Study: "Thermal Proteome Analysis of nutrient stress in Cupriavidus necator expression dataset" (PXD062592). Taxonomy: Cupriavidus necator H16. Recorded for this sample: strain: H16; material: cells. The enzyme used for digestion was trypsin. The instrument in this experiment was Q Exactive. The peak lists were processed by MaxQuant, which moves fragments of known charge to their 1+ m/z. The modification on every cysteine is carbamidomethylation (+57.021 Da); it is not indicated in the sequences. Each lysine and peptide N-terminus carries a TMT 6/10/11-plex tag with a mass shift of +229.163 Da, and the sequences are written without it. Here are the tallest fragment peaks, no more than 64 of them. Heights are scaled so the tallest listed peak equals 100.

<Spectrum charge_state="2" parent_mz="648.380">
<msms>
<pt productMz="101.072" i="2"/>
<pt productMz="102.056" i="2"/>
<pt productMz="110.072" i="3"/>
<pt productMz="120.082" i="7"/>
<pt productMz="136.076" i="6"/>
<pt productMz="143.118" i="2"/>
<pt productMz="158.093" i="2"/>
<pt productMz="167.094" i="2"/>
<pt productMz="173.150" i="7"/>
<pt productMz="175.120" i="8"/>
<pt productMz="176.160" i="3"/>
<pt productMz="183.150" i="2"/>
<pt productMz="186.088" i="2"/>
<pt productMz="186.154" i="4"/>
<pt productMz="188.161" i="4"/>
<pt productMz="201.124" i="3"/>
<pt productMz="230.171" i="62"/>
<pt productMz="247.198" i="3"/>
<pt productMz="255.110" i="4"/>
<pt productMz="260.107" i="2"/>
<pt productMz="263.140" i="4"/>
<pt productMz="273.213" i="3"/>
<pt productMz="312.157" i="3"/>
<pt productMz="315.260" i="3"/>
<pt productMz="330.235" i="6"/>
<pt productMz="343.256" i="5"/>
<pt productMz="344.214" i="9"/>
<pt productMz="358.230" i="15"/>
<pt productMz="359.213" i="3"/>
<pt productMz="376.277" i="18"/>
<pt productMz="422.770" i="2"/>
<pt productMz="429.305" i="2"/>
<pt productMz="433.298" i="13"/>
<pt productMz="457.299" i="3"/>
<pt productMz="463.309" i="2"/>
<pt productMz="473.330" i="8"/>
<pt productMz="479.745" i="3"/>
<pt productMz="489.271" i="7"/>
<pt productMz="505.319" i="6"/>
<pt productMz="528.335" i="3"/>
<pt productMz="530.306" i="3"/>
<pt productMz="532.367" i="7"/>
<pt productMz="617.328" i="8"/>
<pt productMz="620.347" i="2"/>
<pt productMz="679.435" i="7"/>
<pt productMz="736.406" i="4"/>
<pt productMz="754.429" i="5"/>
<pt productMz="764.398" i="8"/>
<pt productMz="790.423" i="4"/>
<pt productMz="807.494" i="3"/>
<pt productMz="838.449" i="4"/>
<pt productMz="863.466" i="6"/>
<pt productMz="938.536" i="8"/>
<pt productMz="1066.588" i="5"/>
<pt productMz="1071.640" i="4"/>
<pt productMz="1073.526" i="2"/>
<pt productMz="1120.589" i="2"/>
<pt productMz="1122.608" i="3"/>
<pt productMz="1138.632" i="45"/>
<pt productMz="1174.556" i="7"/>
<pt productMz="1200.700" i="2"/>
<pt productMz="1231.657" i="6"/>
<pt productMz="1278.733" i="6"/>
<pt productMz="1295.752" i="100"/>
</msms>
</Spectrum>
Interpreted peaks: {"y1": 376.277, "y2": 433.298, "y3": 532.367, "y4": 679.435, "y5": 807.494, "y6": 938.536, "b1": 358.230, "b2": 489.271, "b3": 617.328, "b4": 764.398, "b5": 863.466, "a1": 330.235, "a4": 736.406, "p": 1295.752, "Q immonium": 101.072, "F immonium": 120.082, "whole tag": 230.171}
Suggested sequence: QMQFVGK
Certainty: very strong, 99%
Modified residues: only the fixed ones
Backbone bonds with an ion: 6 of 6
Source protein: Dual-action ribosomal maturation protein DarP (darP, Q0K886)
Protein positions: 85-91
Measured neutral mass: 1294.745 Da
Residues whose order the peaks leave open: none